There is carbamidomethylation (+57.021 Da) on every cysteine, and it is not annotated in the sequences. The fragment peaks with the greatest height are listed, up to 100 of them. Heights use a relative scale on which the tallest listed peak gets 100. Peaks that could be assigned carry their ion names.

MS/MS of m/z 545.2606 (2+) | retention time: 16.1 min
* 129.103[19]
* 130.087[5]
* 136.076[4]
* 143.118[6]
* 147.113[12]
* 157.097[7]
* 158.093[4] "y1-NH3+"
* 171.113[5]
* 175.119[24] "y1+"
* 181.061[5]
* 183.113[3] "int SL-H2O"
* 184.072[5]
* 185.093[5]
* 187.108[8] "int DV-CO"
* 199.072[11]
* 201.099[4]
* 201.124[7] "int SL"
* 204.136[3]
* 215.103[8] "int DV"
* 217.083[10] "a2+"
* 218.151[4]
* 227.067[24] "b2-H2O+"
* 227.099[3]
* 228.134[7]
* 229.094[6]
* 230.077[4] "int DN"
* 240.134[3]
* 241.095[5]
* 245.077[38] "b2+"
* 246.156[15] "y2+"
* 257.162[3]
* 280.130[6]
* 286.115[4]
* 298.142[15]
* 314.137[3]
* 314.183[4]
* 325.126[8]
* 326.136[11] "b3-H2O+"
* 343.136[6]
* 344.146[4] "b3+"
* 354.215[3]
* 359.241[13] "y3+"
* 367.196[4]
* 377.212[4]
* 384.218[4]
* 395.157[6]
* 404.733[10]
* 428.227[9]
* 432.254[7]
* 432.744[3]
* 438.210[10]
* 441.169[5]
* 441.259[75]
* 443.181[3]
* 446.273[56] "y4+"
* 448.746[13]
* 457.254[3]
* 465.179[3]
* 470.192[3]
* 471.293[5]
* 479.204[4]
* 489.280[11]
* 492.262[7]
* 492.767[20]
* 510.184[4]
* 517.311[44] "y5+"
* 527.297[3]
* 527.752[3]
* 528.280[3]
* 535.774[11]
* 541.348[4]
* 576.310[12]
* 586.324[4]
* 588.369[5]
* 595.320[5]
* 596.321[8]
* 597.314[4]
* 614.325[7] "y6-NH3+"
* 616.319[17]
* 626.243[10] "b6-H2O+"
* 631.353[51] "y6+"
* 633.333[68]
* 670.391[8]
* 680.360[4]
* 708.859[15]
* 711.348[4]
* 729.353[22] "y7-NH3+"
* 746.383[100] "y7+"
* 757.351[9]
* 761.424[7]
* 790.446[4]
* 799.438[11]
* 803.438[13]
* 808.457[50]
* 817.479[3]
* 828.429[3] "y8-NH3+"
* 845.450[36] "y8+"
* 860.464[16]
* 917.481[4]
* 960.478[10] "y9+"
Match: Q[Deamidated]DVDNASLAR 99%
Formula: C43H72N14O19
Calculated mass: 1088.5098 Da
Explained intensity: 43%
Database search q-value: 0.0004
Taxon: Homo sapiens
Measured neutral mass: 1088.507 Da
Stretches of unproven order: none

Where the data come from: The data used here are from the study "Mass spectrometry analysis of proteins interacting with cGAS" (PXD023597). Taxonomy: Homo sapiens. Recorded for this sample: strain: HEK293A; material: cell lysate immunoprecipitate; extract: S-protein agarose pull-down, SDS-PAGE gel slices, trypsin digest. Cleavage enzyme: trypsin. Data were collected with HCD fragmentation on LTQ Orbitrap Elite.